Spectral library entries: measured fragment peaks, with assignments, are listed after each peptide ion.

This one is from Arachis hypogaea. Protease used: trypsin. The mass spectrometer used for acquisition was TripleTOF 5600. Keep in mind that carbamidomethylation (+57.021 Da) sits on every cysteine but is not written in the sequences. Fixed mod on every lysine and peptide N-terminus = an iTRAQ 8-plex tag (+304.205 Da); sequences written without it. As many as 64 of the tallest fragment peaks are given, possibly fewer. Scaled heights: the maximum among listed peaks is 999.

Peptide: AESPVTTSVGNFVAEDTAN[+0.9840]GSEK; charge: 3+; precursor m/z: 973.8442
> 1494.796 : 999 "b12"
> 1425.765 : 220
> 1347.754 : 289
> 1327.713 : 183
> 1326.691 : 185
> 1326.649 : 383 "y10"
> 1255.653 : 242
> 1255.590 : 213 "y9"
> 1127.602 : 232
> 1126.547 : 241 "y8"
> 1077.613 : 230
> 1077.569 : 255 "b8"
> 1059.641 : 187
> 1059.618 : 267
> 1059.589 : 313
> 1059.569 : 347
> 1059.564 : 326 "b8-H2O"
> 1041.578 : 255
> 1041.562 : 646
> 1011.539 : 458 "y7"
> 990.578 : 253
> 990.549 : 264 "b7"
> 945.513 : 185
> 910.525 : 220
> 910.495 : 254 "y6"
> 889.509 : 440 "b6"
> 871.483 : 243 "b6-H2O"
> 839.493 : 245
> 839.462 : 266
> 839.431 : 220 "y5"
> 788.468 : 681
> 788.448 : 621 "b5"
> 788.425 : 431
> 760.461 : 477
> 725.410 : 281
> 724.457 : 196
> 724.423 : 706 "y4"
> 667.418 : 199
> 592.341 : 943
> 592.316 : 876 "b3"
> 580.369 : 242 "y2"
> 574.325 : 278
> 574.305 : 254 "b3-H2O"
> 564.325 : 230 "a3"
> 505.306 : 435
> 505.289 : 515 "b2"
> 451.336 : 253
> 451.321 : 476 "y1"
> 451.305 : 324
> 376.245 : 706 "b1"
> 345.190 : 198
> 336.181 : 225
> 319.133 : 206
> 305.202 : 185
> 288.201 : 243
> 221.193 : 219
> 219.192 : 478
> 203.179 : 371
> 201.176 : 629
> 175.115 : 196
> 161.105 : 208
> 147.104 : 301
> 145.094 : 242
> 143.096 : 370
Confidence: confident, 98%

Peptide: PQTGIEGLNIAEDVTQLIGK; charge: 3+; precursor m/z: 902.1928
> 1802.970 : 746
> 1400.814 : 887
> 1400.756 : 210
> 1399.840 : 254
> 1399.789 : 278
> 1214.714 : 439
> 1214.678 : 460 "b9"
> 1214.653 : 255
> 1100.667 : 324
> 1100.620 : 323 "b8"
> 1001.546 : 252
> 988.542 : 254
> 987.578 : 811
> 963.613 : 421 "y6"
> 930.521 : 463 "b6"
> 911.496 : 206
> 888.547 : 218
> 862.587 : 254
> 844.530 : 258
> 802.484 : 329
> 801.472 : 207 "b5"
> 734.527 : 401
> 688.401 : 312 "b4"
> 685.368 : 237
> 664.368 : 360
> 621.447 : 488
> 621.421 : 722 "y3"
> 599.319 : 214
> 548.380 : 211
> 530.349 : 215
> 530.322 : 369 "b2"
> 508.349 : 768 "y2"
> 508.327 : 633
> 507.270 : 549
> 488.318 : 348
> 484.276 : 207
> 483.211 : 277
> 470.227 : 254
> 451.328 : 533
> 451.312 : 511 "y1"
> 414.205 : 303
> 404.280 : 596
> 383.176 : 275
> 305.219 : 346
> 259.092 : 254
> 257.093 : 230
> 255.084 : 326
> 231.119 : 228
> 223.202 : 238
> 221.196 : 230
> 219.199 : 255
> 219.189 : 394
> 203.182 : 509
> 201.182 : 999
> 187.110 : 313
> 175.115 : 231
> 163.104 : 370
> 159.097 : 232
> 147.110 : 301
> 145.103 : 465
> 143.115 : 254
> 143.096 : 349
> 141.097 : 441
> 136.077 : 278
Confidence: confident, 99%

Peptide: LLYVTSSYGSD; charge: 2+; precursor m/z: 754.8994
> 1507.846 : 233
> 1490.779 : 211
> 1288.802 : 167
> 1213.685 : 369 "b8-H2O"
> 1118.530 : 361
> 1068.609 : 173 "b7"
> 1067.657 : 213
> 1064.561 : 203
> 1050.654 : 351
> 1050.610 : 411 "b7-H2O"
> 1038.662 : 901
> 1032.615 : 206
> 1031.630 : 167
> 1004.538 : 250
> 963.563 : 198 "b6-H2O"
> 932.518 : 194
> 894.569 : 234
> 894.563 : 400 "b5"
> 892.540 : 222
> 876.576 : 174
> 819.450 : 310
> 793.537 : 351
> 793.510 : 999 "b4"
> 748.416 : 199
> 734.477 : 256
> 694.481 : 271
> 694.451 : 802 "b3"
> 694.419 : 256
> 658.366 : 164
> 603.349 : 195
> 580.369 : 159
> 548.359 : 180
> 539.328 : 231
> 531.392 : 623
> 531.371 : 539 "b2"
> 522.355 : 205
> 491.273 : 226
> 482.287 : 256
> 473.288 : 218
> 451.329 : 352
> 451.309 : 390
> 418.312 : 175
> 418.287 : 667
> 404.271 : 243
> 390.295 : 195 "a1"
> 323.233 : 215
> 323.216 : 234
> 305.211 : 333 "whole tag"
> 304.227 : 177
> 278.100 : 214 "y3"
> 260.087 : 310 "y3-H2O"
> 255.086 : 312
> 221.076 : 372 "y2"
> 219.193 : 371
> 203.066 : 214 "y2-H2O"
> 201.182 : 455
> 201.120 : 219
> 173.119 : 206
> 159.098 : 215
> 147.106 : 196
> 145.100 : 235
> 143.099 : 313
> 141.095 : 233
> 136.074 : 785 "Imm-Y"
Confidence: confident, 99%